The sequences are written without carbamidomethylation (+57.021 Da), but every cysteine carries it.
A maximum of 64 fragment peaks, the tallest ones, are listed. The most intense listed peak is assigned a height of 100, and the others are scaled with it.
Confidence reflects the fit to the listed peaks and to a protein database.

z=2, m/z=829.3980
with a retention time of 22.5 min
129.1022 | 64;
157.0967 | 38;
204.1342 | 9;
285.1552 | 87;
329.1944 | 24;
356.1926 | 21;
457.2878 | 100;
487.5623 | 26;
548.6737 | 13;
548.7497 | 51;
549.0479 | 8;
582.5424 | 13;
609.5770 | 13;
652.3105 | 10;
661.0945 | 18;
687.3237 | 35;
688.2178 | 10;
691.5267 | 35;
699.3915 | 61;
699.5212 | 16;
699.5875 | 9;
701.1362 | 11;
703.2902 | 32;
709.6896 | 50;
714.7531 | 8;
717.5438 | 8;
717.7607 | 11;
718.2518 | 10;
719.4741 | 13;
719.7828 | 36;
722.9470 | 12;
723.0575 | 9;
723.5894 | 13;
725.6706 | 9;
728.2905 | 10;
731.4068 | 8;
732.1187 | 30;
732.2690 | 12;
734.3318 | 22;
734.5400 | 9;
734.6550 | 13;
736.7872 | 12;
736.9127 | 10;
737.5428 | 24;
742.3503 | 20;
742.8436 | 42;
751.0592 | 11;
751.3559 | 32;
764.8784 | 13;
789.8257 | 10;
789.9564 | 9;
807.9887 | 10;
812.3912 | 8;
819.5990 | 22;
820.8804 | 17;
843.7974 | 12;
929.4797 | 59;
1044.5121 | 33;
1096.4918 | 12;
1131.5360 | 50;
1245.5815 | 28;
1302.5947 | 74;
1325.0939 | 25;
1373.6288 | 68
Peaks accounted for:
457.2878 → y4+
699.3915 → y7+ +GGQ
929.4797 → y9+ +TE
1044.5121 → y10+ +D
1131.5360 → y11+ +S
1245.5815 → y12+ +N
1302.5947 → y13+ +G
1373.6288 → y14+ +A
687.3237 → y14++
751.3559 → y15++ +Q
157.0967 → b2+ +GV
285.1552 → b3+ +Q
356.1926 → b4+ +A
742.3503 → y15-H2O++
742.8436 → y15-NH3++
129.1022 → a2+
820.8804 → prec-NH3++
Putative peptide: GVQAGNSDTEGGQPGRK, 0.99
Modifications: none; Chemical formula: C65H108N24O27; Monoisotopic mass: 1656.7816 Da; Precursor error: -0.1 ppm; Cleavages seen: 9 of 16; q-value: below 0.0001; Protein: Apoptotic chromatin condensation inducer in the nucleus (Acin1, Q9JIX8); Species: Mus musculus

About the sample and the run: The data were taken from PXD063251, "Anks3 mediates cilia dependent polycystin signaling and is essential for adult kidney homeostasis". Sample source (organism): Mus musculus. Conditions of this sample: strain: Pkd1 flox/flox; Pax8rtTA; TetOCre; material: primary kidney cell culture; extract: anti-Anks3 immunoprecipitate, 75 kDa gel band. Enzyme used for proteolysis: trypsin. Mass spectrometer: Q Exactive Plus.